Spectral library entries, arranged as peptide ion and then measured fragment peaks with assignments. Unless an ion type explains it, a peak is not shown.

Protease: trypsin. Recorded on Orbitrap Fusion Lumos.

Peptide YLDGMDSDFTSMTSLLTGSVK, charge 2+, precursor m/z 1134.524
104.053[21.4] <M immonium>
120.081[47.8] <F immonium>
136.076[100.0] <Y immonium>
147.113[21.1] <y1>
199.180[32.4] <internal LL-CO>
227.176[19.2] <internal LL>
235.107[22.1] <internal DF-CO>
249.159[86.4] <a2>
263.102[28.6] <internal DF>
277.155[30.1] <b2>
304.096[32.2] <internal DGM>
390.238[42.1] <y4>
419.123[24.3] <internal DGMD>
491.282[81.9] <y5>
604.367[52.0] <y6>
717.453[20.8] <y7>
804.482[43.2] <y8>
905.534[68.0] <y9>
1036.565[27.8] <y10>
1123.600[62.5] <y11>
1224.648[55.1] <y12>
1371.713[33.3] <y13>
1573.776[20.4] <y15>
Match probability: 99%

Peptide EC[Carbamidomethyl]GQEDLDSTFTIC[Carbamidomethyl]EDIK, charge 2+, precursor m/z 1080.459
129.102[8.3] <y1-H2O>
130.086[7.4] <y1-NH3>
147.112[13.9] <y1>
186.087[21.0] <internal GQ>
260.196[39.6] <y2>
272.069[62.3] <b2-H2O>
290.079[27.1] <b2>
329.089[18.4] <b3-H2O>
346.117[44.3] <internal C[Carbamidomethyl]GQ>
375.223[12.8] <y3>
405.106[61.1] <internal C[Carbamidomethyl]ED>
457.152[20.3] <b4-H2O>
504.265[15.5] <y4>
586.192[15.5] <b5-H2O>
664.295[100.0] <y5>
701.218[12.7] <b6-H2O>
777.379[37.6] <y6>
878.424[42.4] <y7>
1025.494[25.4] <y8>
1126.532[9.4] <y9>
1213.579[37.9] <y10>
1328.600[32.6] <y11>
Match probability: 99%

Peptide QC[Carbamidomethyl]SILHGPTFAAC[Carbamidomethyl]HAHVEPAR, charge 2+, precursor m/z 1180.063
110.071[20.6] <H immonium>
175.119[9.2] <y1>
251.149[5.3] <internal LH>
272.071[6.9] <b2-NH3>
289.096[9.3] <b2>
343.207[26.8] <y3>
358.117[6.5] <b3-H2O>
359.102[12.0] <b3-NH3>
376.129[13.2] <b3>
471.196[15.8] <b4-H2O>
472.188[11.4] <b4-NH3>
472.253[11.1] <y4>
489.214[8.9] <b4>
571.319[11.7] <y5>
584.285[13.1] <b5-H2O>
708.378[18.5] <y6>
711.357[5.0] <a6>
722.334[9.6] <b13²⁺>
739.350[5.1] <b6>
779.422[7.0] <y7>
916.471[9.2] <y8>
1076.505[14.4] <y9>
1147.548[7.8] <y10>
1171.064[7.5] <prec-H2O²⁺>
1218.587[8.8] <y11>
1563.747[36.2] <y14>
1620.768[100.0] <y15>
1757.831[53.5] <y16>
Match probability: 99%